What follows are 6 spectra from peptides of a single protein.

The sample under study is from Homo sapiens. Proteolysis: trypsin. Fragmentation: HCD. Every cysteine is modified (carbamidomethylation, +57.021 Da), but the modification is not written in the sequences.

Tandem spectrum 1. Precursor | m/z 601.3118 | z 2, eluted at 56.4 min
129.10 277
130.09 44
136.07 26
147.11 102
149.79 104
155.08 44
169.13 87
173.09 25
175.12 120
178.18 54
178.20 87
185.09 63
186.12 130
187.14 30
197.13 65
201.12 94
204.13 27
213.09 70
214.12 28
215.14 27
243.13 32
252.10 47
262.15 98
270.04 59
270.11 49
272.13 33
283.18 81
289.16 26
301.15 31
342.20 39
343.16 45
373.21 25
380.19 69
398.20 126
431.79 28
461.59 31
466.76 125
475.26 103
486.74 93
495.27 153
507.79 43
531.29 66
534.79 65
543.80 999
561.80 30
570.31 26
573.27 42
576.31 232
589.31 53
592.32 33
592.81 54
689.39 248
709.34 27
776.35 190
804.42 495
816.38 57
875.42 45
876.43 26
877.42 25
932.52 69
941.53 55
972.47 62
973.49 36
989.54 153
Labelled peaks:
* 175.12 = y1+
* 289.16 = y2+
* 475.26 = y4+
* 576.31 = y5+
* 689.39 = y6+
* 804.42 = y7+
* 932.52 = y8+
* 466.76 = y8++
* 989.54 = y9+
* 495.27 = y9++
* 543.80 = y10++
* 213.09 = b2+
* 270.11 = b3+
* 398.20 = b4+
* 272.13 = y2-NH3+
* 534.79 = y10-H2O++
* 252.10 = b3-H2O+
* 380.19 = b4-H2O+
* 709.34 = b7-H2O+
* 185.09 = a2+
* 155.08 = int(PG)
* 186.12 = int(GK)
* 187.14 = int(LT-CO)
* 197.13 = int(LT-H2O)
* 214.12 = int(VN)
* 215.14 = int(LT)
* 283.18 = int(PGK)
* 301.15 = int(GKD)
Top candidate: DPGKDLTSVNR (confidence 99%)

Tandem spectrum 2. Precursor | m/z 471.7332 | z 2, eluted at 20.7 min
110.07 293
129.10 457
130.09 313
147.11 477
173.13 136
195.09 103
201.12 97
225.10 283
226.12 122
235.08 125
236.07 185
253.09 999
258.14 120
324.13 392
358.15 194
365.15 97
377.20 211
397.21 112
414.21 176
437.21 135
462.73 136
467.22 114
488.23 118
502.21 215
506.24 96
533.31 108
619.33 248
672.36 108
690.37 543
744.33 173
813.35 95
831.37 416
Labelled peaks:
* 147.11 = y1+
* 377.20 = y3+
* 506.24 = y4+
* 619.33 = y5+
* 690.37 = y6+
* 414.21 = y7++
* 253.09 = b2+
* 324.13 = b3+
* 437.21 = b4+
* 129.10 = y1-H2O+
* 130.09 = y1-NH3+
* 258.14 = y2-H2O+
* 488.23 = y4-H2O+
* 672.36 = y6-H2O+
* 235.08 = b2-H2O+
* 225.10 = a2+
* 462.73 = parent-H2O++
* 110.07 = immonium H
Top candidate: DHAIETEK (confidence 99%)

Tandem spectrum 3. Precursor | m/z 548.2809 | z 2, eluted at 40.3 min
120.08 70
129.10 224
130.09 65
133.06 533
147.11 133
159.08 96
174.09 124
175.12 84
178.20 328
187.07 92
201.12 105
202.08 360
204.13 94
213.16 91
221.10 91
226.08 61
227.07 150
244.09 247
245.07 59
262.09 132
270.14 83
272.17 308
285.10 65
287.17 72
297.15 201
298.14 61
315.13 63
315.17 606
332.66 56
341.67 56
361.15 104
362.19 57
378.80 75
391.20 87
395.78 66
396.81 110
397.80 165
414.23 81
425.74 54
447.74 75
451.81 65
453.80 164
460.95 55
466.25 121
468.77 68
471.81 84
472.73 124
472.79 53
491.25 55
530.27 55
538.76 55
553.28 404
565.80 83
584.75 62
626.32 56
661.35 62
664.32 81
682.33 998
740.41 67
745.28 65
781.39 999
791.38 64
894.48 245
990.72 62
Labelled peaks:
* 175.12 = y1+
* 272.17 = y2+
* 466.25 = y4+
* 553.28 = y5+
* 682.33 = y6+
* 341.67 = y6++
* 781.39 = y7+
* 391.20 = y7++
* 894.48 = y8+
* 447.74 = y8++
* 491.25 = y9++
* 202.08 = b2+
* 315.17 = b3+
* 414.23 = b4+
* 664.32 = y6-H2O+
* 332.66 = y6-H2O++
* 297.15 = b3-H2O+
* 298.14 = b3-NH3+
* 174.09 = a2+
* 287.17 = a3+
* 201.12 = int(SL)
* 213.16 = int(LV)
Top candidate: NSLVESGHPR (confidence 99%)

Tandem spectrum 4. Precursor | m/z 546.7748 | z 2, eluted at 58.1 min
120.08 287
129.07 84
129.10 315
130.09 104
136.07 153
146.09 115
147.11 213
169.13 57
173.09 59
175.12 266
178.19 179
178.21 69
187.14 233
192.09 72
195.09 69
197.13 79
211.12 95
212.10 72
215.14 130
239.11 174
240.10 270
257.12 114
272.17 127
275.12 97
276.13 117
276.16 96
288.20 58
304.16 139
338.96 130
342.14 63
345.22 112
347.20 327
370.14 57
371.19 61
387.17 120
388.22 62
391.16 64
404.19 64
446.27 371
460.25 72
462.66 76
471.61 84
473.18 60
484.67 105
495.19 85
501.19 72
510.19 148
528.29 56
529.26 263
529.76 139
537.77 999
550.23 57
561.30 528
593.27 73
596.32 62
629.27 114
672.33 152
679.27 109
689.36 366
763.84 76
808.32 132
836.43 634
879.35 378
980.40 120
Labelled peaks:
* 175.12 = y1+
* 276.16 = y2+
* 347.20 = y3+
* 446.27 = y4+
* 561.30 = y5+
* 689.36 = y6+
* 836.43 = y7+
* 257.12 = b2+
* 404.19 = b3+
* 672.33 = y6-NH3+
* 239.11 = b2-H2O+
* 240.10 = b2-NH3+
* 387.17 = b3-NH3+
* 629.27 = b5-H2O+
* 537.77 = parent-H2O++
* 173.09 = int(AT)
* 276.13 = int(QF)
* 391.16 = int(FQD)
* 120.08 = immonium F
Top candidate: QQFQDVATR (confidence 99%)

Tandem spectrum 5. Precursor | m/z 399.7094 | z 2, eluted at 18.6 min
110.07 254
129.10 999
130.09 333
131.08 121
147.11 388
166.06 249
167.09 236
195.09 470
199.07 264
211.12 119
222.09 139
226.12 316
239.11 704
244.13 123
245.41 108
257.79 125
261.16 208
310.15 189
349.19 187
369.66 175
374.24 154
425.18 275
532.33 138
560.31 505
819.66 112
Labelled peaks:
* 147.11 = y1+
* 261.16 = y2+
* 374.24 = y3+
* 560.31 = y5+
* 349.19 = y6++
* 239.11 = b2+
* 310.15 = b3+
* 425.18 = b4+
* 129.10 = y1-H2O+
* 130.09 = y1-NH3+
* 244.13 = y2-NH3+
* 211.12 = a2+
* 110.07 = immonium H
Top candidate: THADLNK (confidence 99%)

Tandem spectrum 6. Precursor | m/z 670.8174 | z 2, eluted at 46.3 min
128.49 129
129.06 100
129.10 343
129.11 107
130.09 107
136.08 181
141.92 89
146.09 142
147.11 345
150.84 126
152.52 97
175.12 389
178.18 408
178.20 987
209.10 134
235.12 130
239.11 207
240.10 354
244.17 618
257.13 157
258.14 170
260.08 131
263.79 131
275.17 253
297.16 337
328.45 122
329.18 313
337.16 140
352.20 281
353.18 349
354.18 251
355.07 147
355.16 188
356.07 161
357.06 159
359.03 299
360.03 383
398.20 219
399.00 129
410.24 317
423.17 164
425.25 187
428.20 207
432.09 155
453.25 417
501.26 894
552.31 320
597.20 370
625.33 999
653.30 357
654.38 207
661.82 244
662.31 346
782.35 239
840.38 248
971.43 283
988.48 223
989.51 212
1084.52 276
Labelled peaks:
* 147.11 = y1+
* 275.17 = y2+
* 501.26 = y4+
* 971.43 = y8+
* 1084.52 = y9+
* 257.13 = b2+
* 840.38 = b7+
* 129.10 = y1-H2O+
* 130.09 = y1-NH3+
* 258.14 = y2-NH3+
* 354.18 = y6-H2O++
* 239.11 = b2-H2O+
* 240.10 = b2-NH3+
* 352.20 = b3-H2O+
* 353.18 = b3-NH3+
* 661.82 = parent-H2O++
* 662.31 = parent-NH3++
Top candidate: QQLMDSHPEQK (confidence 99%)

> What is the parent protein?
Spectrin beta chain, erythrocytic (SPTB, P11277).